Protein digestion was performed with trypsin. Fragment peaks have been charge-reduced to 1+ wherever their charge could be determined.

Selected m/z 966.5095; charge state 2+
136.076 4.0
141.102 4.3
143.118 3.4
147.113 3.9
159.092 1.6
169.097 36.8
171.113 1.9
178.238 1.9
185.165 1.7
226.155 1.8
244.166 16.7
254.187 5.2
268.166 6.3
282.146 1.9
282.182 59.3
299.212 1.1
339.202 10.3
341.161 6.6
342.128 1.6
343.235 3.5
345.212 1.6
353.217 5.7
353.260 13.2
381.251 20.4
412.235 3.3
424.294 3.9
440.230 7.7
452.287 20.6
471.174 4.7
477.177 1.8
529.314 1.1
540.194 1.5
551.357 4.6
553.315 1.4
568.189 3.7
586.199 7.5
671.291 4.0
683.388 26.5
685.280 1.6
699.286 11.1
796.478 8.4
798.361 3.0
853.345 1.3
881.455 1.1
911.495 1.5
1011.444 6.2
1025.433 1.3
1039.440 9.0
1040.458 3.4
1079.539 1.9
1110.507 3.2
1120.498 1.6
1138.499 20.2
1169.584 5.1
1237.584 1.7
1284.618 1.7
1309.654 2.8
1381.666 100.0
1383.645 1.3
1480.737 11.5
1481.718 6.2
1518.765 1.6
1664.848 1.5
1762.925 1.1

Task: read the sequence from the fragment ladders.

The precursor at m/z 966.5095 with charge 2+ has a neutral mass of 1931.004 Da.

y ladder from the C-terminus, baseline water + proton = 19.018:
y1 147.113: +128.095 = K
y2 244.166: +97.053 = P
y3 343.235: +99.069 = V
y4 529.314: +186.079 = W
y6 683.388: +154.074 = maybe G + P; order not shown
y7 796.478: +113.090 = L/I
y8 911.495: +115.017 = D
y10 1169.584: +258.089 = perhaps E + E
y11 1284.618: +115.034 = D
y12 1381.666: +97.048 = P
y13 1480.737: +99.071 = V
y15 1664.848: +184.111 = maybe A + L/I; order not shown
What remains between the final y ion and the whole peptide (MH+)? 267.16 = an open gap

b series, read from the N-terminus, starting from a proton (1.007):
b2 171.113: +170.106 = maybe A + V, or G + L/I; order not shown
b3 268.166: +97.053 = P
b4 339.202: +71.036 = A
b5 452.287: +113.085 = L/I
b6 551.357: +99.070 = V

Together the steps give [170.106 Da]PALVPD[258.089 Da]DL[154.074 Da]WVPK, with each open stretch written as its mass. L is written for L/I.

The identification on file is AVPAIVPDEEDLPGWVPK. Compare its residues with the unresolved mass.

- AV: calculated 170.106, observed 170.106
- EE: calculated 258.085, observed 258.089
- PG: calculated 154.074, observed 154.074
Its calculated mass is 1931.004 Da, and the precursor gives 1931.004.

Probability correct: 99%
Ion assignments:
| m/z | ion |
|---|---|
| 141.10 | internal PA-CO |
| 143.12 | a2+ |
| 147.11 | y1+ |
| 159.09 | imm(W) |
| 169.10 | internal PA |
| 171.11 | b2+ |
| 226.16 | y2-H2O+ |
| 244.17 | y2+ |
| 268.17 | b3+ |
| 282.18 | internal PAI |
| 339.20 | b4+ |
| 341.16 | internal PGW |
| 342.13 | internal PDE |
| 343.24 | y3+ |
| 381.25 | internal VPAI |
| 424.29 | a5+ |
| 440.23 | internal PGWV |
| 452.29 | b5+ |
| 471.17 | internal PDEE |
| 529.31 | y4+ |
| 551.36 | b6+ |
| 586.20 | internal PDEED |
| 683.39 | y6+ |
| 699.29 | internal PDEEDL |
| 796.48 | y7+ |
| 881.46 | y16++ |
| 911.50 | y8+ |
| 1169.58 | y10+ |
| 1284.62 | y11+ |
| 1381.67 | y12+ |
| 1480.74 | y13+ |
| 1664.85 | y15+ |